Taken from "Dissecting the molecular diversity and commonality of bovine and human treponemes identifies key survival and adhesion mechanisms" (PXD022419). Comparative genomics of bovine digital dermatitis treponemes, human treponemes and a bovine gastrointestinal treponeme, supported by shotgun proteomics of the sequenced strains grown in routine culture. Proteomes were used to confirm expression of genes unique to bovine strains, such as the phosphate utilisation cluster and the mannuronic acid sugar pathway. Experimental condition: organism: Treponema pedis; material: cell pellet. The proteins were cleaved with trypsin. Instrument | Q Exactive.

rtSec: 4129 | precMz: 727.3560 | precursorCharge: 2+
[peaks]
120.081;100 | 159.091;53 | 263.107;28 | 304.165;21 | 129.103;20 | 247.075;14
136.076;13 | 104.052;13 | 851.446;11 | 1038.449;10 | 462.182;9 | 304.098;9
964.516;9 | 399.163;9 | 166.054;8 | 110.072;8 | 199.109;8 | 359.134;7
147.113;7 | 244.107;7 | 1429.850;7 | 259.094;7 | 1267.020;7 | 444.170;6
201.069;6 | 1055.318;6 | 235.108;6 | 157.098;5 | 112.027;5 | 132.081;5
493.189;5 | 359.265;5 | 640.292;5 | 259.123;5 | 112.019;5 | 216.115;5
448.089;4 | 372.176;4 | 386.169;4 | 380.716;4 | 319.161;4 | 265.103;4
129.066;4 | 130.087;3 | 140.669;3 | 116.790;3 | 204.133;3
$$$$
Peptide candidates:
* MDGWISFEELVK [very high, 99%]
Mods: none
Calculated monoisotopic mass: 1452.6959 Da
Precursor mass error: +1.1 ppm
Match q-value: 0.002
Order not shown by the fragments: M1-D2, S6-E9, L10-V11
Ion assignments: 104.052 imm M, 120.081 imm F, 129.103 y1-H2O, 130.087 y1-NH3, 147.113 y1, 159.091 imm W, 235.108 SF internal, 244.107 GW internal, 247.075 b2, 259.094 EE internal, 304.098 b3, 359.134 DGW internal, 359.265 y3, 372.176 EEL internal, 493.189 SFEE internal, 851.446 y7, 964.516 y8
Probable co-eluting peptide: GVFIPDWFSSDGK, 2+, precursor 727.85. Ions: 157.098 b2, 204.133 y2, 304.165 b3, 319.161 y3, 640.292 y6, 1038.449 y9